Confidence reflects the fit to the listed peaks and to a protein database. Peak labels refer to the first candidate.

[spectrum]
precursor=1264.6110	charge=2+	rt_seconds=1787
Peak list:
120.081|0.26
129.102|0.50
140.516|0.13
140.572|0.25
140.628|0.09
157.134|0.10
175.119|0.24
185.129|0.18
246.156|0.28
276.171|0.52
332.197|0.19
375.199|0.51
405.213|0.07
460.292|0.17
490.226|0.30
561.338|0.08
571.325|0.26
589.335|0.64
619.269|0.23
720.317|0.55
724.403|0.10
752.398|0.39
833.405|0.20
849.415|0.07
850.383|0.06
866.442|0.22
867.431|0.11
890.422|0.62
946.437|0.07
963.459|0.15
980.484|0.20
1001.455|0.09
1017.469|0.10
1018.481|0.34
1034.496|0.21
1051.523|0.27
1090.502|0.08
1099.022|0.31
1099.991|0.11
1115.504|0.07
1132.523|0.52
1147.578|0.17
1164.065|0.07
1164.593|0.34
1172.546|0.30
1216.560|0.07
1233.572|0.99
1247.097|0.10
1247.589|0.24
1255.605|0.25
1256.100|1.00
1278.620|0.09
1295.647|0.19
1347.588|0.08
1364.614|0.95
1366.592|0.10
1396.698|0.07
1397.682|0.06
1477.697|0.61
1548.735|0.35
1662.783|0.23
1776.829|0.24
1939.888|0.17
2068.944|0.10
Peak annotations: 120.081 (Imm-F), 157.134 (a2), 175.119 (y1), 185.129 (b2), 246.156 (y2), 276.171 (internal FK), 332.197 (b3), 375.199 (y3), 405.213 (internal FKE), 460.292 (b4), 490.226 (y4), 561.338 (a5), 571.325 (b5-H2O), 589.335 (b5), 619.269 (y5), 720.317 (y6), 724.403 (a6), 752.398 (b6), 833.405 (y7), 849.415 (b7-NH3), 866.442 (b7), 890.422 (y8), 963.459 (b8-NH3), 980.484 (b8), 1001.455 (y9-NH3), 1018.481 (y9), 1034.496 (b9-NH3), 1051.523 (b9), 1090.502 (y19-NH3 2+), 1099.022 (y19 2+), 1115.504 (y10-NH3), 1132.523 (y10), 1147.578 (b10-NH3), 1172.546 (y20 2+), 1233.572 (y11), 1255.605 (precursor-H2O 2+), 1256.100 (precursor-NH3 2+), 1278.620 (b11-NH3), 1295.647 (b11), 1347.588 (y12-NH3), 1364.614 (y12), 1396.698 (b12), 1477.697 (y13), 1548.735 (y14), 1662.783 (y15), 1776.829 (y16), 1939.888 (y17), 2068.944 (y18)
Rank 1: ALFKEYNNALMTNQGLTEDEAR
Est. probability: 99%
PTMs: none | Share of listed intensity explained: 86% | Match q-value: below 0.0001

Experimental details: Species in the dataset: Cellulophaga lytica and Pseudosulfitobacter pseudonitzschiae. The sample: material: cells from agar colonies; medium: RMAR agar (1.2% agar). Proteins were proteolysed with trypsin. Setup: Orbitrap Exploris 480, HCD.